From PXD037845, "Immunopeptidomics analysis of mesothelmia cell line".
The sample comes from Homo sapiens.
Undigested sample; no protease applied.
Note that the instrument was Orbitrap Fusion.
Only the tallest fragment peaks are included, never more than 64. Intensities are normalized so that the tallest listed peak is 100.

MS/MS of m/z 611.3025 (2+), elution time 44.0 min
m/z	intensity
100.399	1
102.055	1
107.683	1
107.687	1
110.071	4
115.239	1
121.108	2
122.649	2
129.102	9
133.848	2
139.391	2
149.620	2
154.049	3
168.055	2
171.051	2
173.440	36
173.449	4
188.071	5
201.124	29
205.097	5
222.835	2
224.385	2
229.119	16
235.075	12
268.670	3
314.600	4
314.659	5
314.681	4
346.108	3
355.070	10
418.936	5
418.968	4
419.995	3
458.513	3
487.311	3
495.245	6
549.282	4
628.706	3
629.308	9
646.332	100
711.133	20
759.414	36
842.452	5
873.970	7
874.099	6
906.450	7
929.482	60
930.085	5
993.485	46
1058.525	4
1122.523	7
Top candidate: VESM[Oxidation]IPRSTW
Reliability: confident
Precursor mass error: +3.7 ppm
Explained intensity: 66%
Backbone bonds with an ion: 7 of 9
Taxon: Homo sapiens
Residues whose order the peaks leave open: R7-T9
Ion assignments: y5 646.332, y8-CH4SO 929.482, y8 993.485, y6 759.414, a2 201.124, b2 229.119, int SM[Oxidation] 235.075, y5-NH3 629.308, y7 906.450, y9 1122.523, y7-CH4SO 842.452, y1 205.097, y9-CH4SO 1058.525, y4 549.282, imm(E) 102.055